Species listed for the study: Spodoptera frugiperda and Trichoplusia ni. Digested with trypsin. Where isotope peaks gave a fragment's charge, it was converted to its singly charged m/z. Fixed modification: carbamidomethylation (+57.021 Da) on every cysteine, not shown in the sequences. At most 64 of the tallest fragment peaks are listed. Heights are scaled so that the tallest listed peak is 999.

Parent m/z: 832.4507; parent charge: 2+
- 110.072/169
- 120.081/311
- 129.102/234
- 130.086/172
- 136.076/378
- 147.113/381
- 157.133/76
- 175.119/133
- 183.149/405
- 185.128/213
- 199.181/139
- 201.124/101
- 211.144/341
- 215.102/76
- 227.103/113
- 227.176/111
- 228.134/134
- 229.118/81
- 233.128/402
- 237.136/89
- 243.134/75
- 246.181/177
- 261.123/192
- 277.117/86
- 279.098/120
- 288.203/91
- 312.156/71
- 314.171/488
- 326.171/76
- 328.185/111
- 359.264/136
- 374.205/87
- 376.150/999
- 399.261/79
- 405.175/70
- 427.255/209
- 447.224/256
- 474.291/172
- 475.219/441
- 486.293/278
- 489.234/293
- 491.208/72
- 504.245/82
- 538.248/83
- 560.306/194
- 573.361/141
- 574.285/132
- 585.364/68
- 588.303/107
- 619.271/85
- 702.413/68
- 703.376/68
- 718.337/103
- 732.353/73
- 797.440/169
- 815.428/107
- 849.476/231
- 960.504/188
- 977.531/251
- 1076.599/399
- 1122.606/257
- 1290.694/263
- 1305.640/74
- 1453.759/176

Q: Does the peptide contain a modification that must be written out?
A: No, none to report.

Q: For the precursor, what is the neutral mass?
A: The value is 1662.887 Da, the product of (m/z − 1.00728) and 2.

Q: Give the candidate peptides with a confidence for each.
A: LPYDVVQFEVDLVK [99%]

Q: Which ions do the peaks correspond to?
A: imm(F) (120.081); y1-H2O (129.102); y1-NH3 (130.086); imm(Y) (136.076); y1 (147.113); a2 (183.149); internal EV-CO (201.124); b2 (211.144); internal DV (215.102); internal VQ (228.134); internal EV (229.118); internal PY-CO (233.128); y2 (246.181); internal PY (261.123); internal FE (277.117); internal YD (279.098); internal DVV (314.171); internal VDL (328.185); y3 (359.264); b3 (374.205); internal PYD (376.150); internal QFE (405.175); internal VDLV (427.255); y4 (474.291); internal PYDV (475.219); b4 (489.234); internal VQFE (504.245); a5 (560.306); y5 (573.361); internal PYDVV (574.285); b5 (588.303); b7 (815.428); y7 (849.476); y8-NH3 (960.504); y8 (977.531); y9 (1076.599); y11 (1290.694); b11 (1305.640); y12 (1453.759)

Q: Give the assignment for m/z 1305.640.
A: Peak m/z 1305.640 -> b11: the first 11 residues (LPYDVVQFEVD), charge 1+.

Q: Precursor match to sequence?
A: Error in ppm: 0.0 (calculated m/z 832.4507).

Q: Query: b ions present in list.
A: b2, b3, b4, b5, b7 and b11.